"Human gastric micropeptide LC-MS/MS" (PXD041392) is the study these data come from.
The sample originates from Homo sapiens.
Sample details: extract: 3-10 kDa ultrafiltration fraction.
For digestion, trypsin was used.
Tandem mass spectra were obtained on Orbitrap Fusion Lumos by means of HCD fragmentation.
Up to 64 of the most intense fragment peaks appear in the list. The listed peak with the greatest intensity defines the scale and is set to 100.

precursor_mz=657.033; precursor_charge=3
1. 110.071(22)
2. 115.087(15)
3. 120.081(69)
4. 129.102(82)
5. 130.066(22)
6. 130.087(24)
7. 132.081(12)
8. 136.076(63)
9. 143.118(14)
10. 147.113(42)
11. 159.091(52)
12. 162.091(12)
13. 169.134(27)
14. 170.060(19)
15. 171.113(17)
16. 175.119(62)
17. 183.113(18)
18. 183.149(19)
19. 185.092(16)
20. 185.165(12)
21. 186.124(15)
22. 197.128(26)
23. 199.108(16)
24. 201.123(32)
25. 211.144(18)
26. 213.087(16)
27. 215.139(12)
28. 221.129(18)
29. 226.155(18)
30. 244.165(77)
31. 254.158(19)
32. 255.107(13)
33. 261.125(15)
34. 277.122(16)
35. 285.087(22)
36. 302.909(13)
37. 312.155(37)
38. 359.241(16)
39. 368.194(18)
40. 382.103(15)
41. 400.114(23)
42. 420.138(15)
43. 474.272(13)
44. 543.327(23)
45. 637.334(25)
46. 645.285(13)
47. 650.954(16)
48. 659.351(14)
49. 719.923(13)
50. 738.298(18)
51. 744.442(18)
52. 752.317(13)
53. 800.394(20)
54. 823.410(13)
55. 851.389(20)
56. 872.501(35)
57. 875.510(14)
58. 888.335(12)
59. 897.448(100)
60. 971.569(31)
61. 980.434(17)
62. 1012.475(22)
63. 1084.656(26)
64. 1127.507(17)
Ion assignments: 175.119 [y1]; 744.442 [y6]; 872.501 [y7]; 971.569 [y8]; 1084.656 [y9]; 719.923 [y13++]; 197.128 [b2]; 368.194 [b4]; 169.134 [a2]; 226.155 [a3]; 136.076 [imm. Y]
Best candidate: [Delta:H(2)C(2)]-LGGNYGPTVLVQQEALKR, very low, 35%; none of these, medium, 65%
Neutral mass: 1968.077 Da